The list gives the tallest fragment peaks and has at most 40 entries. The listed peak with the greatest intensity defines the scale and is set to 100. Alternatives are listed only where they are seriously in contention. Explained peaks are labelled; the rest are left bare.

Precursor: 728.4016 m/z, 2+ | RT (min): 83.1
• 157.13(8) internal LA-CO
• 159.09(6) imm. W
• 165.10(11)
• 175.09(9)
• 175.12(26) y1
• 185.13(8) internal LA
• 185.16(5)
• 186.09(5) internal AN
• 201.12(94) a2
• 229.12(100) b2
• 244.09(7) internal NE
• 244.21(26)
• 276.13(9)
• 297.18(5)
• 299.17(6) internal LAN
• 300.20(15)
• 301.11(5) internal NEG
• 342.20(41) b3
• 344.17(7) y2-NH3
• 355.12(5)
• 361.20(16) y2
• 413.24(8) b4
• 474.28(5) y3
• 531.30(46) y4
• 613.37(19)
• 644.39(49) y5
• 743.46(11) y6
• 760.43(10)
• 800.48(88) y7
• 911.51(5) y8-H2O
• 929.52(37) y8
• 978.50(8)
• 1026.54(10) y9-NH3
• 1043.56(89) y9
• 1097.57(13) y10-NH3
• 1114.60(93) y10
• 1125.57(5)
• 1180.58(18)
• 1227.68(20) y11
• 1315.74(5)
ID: DLLANEGVIGLWR
Assignment confidence: 0.99
Precursor error: +0.3 ppm | Matched intensity: 84% | Cleavages seen: 11 of 12 | Protein match: Mitochondrial carrier protein, putative (EHI_095150, C4M4S8) | Position in protein: 51-63 | Protein's organism: Entamoeba histolytica | Residues whose order the peaks leave open: D1-L2

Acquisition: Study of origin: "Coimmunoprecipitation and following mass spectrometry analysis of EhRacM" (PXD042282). The analysed material came from Entamoeba histolytica HM-1:IMSS. The sample: strain: HM-1:IMSS; material: trophozoites; genotype: empty vector (pEhEx-HA mock); treatment: DSP crosslinking; medium: BIS medium; extract: anti-HA co-immunoprecipitation eluate. Digestion protease: trypsin. Data were collected on Orbitrap Fusion Lumos.